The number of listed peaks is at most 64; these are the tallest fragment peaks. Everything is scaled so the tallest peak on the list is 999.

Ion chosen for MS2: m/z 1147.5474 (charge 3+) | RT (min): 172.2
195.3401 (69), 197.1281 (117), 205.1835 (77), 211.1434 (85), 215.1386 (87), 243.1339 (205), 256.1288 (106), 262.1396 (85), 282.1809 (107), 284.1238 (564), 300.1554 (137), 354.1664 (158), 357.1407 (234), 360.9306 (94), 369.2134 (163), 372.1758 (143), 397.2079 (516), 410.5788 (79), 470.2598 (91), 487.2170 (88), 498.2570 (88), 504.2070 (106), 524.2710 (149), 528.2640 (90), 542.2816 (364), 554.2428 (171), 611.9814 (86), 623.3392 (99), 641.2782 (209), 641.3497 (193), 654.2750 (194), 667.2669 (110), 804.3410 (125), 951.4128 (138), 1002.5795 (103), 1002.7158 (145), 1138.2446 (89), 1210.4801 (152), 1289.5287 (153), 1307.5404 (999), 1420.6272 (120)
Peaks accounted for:
- PL internal, 211.1434
- a2, 215.1386
- b2, 243.1339
- y2, 262.1396
- PLA internal, 282.1809
- EPG internal, 284.1238
- EVA internal, 300.1554
- b3-H2O, 354.1664
- PGSD internal, 357.1407
- PLAS internal, 369.2134
- b3, 372.1758
- DPLA internal, 397.2079
- PLASE internal, 498.2570
- PGSDF internal, 504.2070
- b5-H2O, 524.2710
- b5, 542.2816
- y4, 554.2428
- b6-H2O, 623.3392
- y5, 641.2782
- b6, 641.3497
- y11(2+), 654.2750
- PGSDFY internal, 667.2669
- y6, 804.3410
- y7, 951.4128
- y10, 1210.4801
- y11-H2O, 1289.5287
- y11, 1307.5404
- y12, 1420.6272
Peptide call: EIEVAVLGNSDPLASEPGEIIPGSDFYSYEDK
Estimated confidence: fairly confident
Modifications: none
Calculated mass: 3439.6195 Da
Precursor error: +0.3 ppm
Explained intensity: 83%
Backbone bonds with an ion: 12 of 31
Protein's organism: Chlorobaculum tepidum

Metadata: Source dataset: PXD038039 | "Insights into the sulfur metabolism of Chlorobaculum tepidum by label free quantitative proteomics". In terms of species, the sample is from Chlorobaculum tepidum TLS. The sample: material: whole cell lysate; time: 40 hours post incubation. Digestion: trypsin. Fragmentation method: HCD.